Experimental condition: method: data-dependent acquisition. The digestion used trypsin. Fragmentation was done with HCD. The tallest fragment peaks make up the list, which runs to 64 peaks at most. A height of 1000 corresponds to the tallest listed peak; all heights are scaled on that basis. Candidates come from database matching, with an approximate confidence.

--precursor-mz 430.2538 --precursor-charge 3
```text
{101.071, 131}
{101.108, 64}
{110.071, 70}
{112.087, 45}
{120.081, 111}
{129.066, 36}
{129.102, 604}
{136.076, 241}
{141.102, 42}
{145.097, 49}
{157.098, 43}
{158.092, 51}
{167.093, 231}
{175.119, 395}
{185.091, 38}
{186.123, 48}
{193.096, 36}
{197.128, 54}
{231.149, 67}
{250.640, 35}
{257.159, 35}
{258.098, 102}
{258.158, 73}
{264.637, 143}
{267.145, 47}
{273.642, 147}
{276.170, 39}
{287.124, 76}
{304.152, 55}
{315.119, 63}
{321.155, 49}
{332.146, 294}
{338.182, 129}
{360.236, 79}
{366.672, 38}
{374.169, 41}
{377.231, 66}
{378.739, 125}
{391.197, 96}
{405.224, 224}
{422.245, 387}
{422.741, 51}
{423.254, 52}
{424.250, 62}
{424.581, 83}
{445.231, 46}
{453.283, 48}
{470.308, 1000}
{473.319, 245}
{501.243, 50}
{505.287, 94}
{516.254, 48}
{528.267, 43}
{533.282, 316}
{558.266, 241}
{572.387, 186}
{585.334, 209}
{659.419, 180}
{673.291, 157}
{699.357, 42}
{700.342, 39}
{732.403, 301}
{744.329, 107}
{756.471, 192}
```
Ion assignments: 175.119 [y1 +R], 360.236 [y2 +K[Carbamidomethyl]], 473.319 [y3 +L], 572.387 [y4 +V], 659.419 [y5 +S], 756.471 [y6 +P], 378.739 [y6²⁺], 258.158 [b2 +RT], 405.224 [b3 +F], 533.282 [b4 +Q], 267.145 [b4²⁺], 158.092 [y1-NH3], 516.254 [b4-NH3], 699.357 [b6-H2O], 700.342 [b6-NH3], 377.231 [a3], 505.287 [a4], 424.250 [precursor-H2O³⁺], 424.581 [precursor-NH3³⁺], 101.071 [Imm-Q], 112.087 [Imm-R-NH3], 120.081 [Imm-F]
Best hit: RTFQPSVLK[Carbamidomethyl]R
Confidence: high
Other possibilities: none in contention
Mods: carbamidomethylation on K9; Elemental formula: C57H97N19O15; Error: -1.2 ppm; Observed mass: 1287.740 Da